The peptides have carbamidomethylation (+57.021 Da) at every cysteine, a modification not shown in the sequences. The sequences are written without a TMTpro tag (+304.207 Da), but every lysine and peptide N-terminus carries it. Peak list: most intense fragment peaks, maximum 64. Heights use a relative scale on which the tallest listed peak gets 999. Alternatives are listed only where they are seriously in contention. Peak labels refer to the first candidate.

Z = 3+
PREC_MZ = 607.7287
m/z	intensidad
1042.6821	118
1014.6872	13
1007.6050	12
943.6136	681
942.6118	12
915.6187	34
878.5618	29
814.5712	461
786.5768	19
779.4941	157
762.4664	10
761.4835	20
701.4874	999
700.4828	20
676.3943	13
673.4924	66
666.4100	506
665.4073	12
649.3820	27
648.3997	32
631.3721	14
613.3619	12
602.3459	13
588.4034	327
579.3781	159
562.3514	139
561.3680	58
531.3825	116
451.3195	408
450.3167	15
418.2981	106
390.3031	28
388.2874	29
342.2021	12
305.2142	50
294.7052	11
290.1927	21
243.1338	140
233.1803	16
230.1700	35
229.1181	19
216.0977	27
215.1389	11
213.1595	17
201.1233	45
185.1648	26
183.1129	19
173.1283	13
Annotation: 701.4874: b4, 943.6136: b6, 666.4100: y3, 814.5712: b5, 451.3195: y1, 588.4034: b3, 579.3781: y2, 779.4941: y4, 243.1338: LE internal, 562.3514: y2-17, 1042.6821: b7, 531.3825: b2, 418.2981: b1, 673.4924: a4, 561.3680: y2-18, 305.2142: intact tag, 201.1233: LS internal, 915.6187: a6, 648.3997: y3-18, 878.5618: y5, 390.3031: a1, 649.3820: y3-17, 216.0977: SQ internal, 185.1648: VL-28 internal, 290.1927: y2^2, 761.4835: y4-18, 183.1129: LS-18 internal, 786.5768: a5, 229.1181: EV internal, 213.1595: VL internal, 173.1283: LS-28 internal, 1014.6872: a7, 342.2021: LEV internal, 1007.6050: y6, 215.1389: LE-28 internal, 762.4664: y4-17
Interpretation: LIGLLEVLSQK
Est. probability: 0.99
Mods: only the fixed ones | Formula: C72[13C]14H151N15[15N]4O22 | Theoretical neutral mass: 1820.1632 Da | Precursor error: +0.6 ppm | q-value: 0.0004 | Source protein: Filamin-C (FLNC, A0A9F5IMK9) | Position in protein: 73-83 | Species: Python bivittatus | Neutral mass: 1820.164 Da | Residues the ladder does not order: none

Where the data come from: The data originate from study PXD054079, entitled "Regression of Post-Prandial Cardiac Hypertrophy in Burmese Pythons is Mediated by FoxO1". The material is from Python bivittatus. Sample details: material: heart ventricle tissue; mixed: pooled feeding timepoints (TMT multiplex). Protease: trypsin. MS instrument: Q Exactive HF-X. Where isotope peaks gave a fragment's charge, it was converted to its singly charged m/z.